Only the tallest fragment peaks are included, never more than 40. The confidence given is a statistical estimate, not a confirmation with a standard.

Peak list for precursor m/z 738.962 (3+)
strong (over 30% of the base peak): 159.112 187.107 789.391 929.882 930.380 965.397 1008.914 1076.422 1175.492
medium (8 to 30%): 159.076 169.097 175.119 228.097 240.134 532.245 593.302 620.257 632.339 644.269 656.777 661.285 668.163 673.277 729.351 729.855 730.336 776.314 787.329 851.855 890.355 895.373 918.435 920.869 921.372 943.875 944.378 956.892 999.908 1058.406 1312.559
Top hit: none found
Precursor neutral mass: 2213.864 Da

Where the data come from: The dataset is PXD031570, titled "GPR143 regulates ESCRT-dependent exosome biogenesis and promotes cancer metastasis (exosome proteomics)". This one is from Homo sapiens. Recorded for this sample: strain: MCF7; material: exosomes. Note that the instrument was Q Exactive.